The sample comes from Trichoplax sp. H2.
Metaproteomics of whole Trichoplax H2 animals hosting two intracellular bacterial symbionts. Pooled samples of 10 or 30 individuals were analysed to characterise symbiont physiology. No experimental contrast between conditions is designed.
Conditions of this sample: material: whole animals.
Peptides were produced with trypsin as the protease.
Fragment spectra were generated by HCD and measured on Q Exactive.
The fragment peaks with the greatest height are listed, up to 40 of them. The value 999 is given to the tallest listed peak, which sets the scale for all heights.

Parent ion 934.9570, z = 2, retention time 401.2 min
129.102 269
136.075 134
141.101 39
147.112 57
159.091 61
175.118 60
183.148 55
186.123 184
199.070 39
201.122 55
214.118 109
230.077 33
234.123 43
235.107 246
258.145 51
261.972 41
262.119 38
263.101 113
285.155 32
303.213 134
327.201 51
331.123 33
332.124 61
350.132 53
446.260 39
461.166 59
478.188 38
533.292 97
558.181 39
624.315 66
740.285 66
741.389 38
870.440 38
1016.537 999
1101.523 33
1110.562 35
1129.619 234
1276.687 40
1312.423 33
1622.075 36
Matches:
1. DFSENFLPSWLSAVEK	very strong, 99%
Formula: C87H125N19O27
Monoisotopic mass: 1867.8992 Da
Precursor error: +0.1 ppm
Matched intensity: 68%
Backbone bonds with an ion: 8 of 15
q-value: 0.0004
Residues the ladder does not order: D1-F2, E4-N5, P8-L11, A13-E15
Annotation: 129.102 -> y1-H2O | 147.112 -> y1 | 159.091 -> immonium W | 201.122 -> int. LS | 234.123 -> int. NF-CO | 235.107 -> a2 | 258.145 -> y2-H2O | 262.119 -> int. NF | 263.101 -> b2 | 331.123 -> int. SEN | 332.124 -> b3-H2O | 350.132 -> b3 | 446.260 -> y4 | 461.166 -> b4-H2O | 478.188 -> int. FSEN | 533.292 -> y5 | 740.285 -> b6 | 1016.537 -> y9 | 1129.619 -> y10 | 1276.687 -> y11